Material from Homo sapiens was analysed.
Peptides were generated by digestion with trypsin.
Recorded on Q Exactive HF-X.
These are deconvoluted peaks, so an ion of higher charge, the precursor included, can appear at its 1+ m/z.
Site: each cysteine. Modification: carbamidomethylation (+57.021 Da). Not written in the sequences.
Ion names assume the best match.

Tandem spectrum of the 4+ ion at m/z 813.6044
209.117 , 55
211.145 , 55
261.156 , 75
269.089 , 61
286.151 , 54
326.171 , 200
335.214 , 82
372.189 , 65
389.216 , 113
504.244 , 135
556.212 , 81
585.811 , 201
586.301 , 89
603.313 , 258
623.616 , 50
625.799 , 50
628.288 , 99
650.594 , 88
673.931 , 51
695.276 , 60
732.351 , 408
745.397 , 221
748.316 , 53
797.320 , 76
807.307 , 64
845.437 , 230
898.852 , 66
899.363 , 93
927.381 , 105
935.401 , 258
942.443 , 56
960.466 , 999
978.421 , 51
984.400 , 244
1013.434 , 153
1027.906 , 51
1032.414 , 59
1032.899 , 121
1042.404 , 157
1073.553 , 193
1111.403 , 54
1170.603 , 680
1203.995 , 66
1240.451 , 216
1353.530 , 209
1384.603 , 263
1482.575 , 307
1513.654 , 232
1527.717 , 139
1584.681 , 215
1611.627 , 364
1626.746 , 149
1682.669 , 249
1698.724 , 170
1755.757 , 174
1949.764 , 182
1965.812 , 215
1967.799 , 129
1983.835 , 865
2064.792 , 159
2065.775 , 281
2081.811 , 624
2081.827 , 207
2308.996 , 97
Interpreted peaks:
y2: 261.156
y3: 389.216
y4: 504.244
y5: 603.313
y6: 732.351
y7: 845.437
y8: 960.466
y9: 1073.553
y10: 1170.603
y10^2+: 585.811
b2: 286.151
b8: 1111.403
b8^2+: 556.212
b9: 1240.451
b10: 1353.530
b11: 1482.575
b12: 1611.627
b13: 1682.669
b14^2+: 898.852
b15^2+: 927.381
b16: 1967.799
b16^2+: 984.400
b17: 2081.811
b20^2+: 1203.995
y3-NH3: 372.189
y8-H2O: 942.443
b8-H3PO4: 1013.434
b10-H3PO4^2+: 628.288
b11-H3PO4: 1384.603
b12-H3PO4: 1513.654
b12-H2O^2+: 797.320
b13-H3PO4: 1584.681
b14-H3PO4: 1698.724
b15-H3PO4: 1755.757
b16-H2O: 1949.764
b16-H3PO4^2+: 935.401
b17-H3PO4: 1983.835
b17-NH3: 2064.792
b17-H2O^2+: 1032.414
b17-NH3^2+: 1032.899
b20-H3PO4: 2308.996
int. PI: 211.145
int. PID: 326.171
Candidate sequences:
- REREES[Phospho]EDELEEANGNNPIDIEVDQNK - firm
Modified residues: phosphorylation on S6; Calculated mass: 3250.3899 Da; Precursor error: -0.4 ppm; Share of listed intensity explained: 81%; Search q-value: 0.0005; Protein match: REST corepressor 1 (RCOR1, Q9UKL0); Position in protein: 255-281; Organism: Homo sapiens; Precursor neutral mass: 3250.388 Da; Stretches of unproven order: R1-E2, R3-D8, N26-K27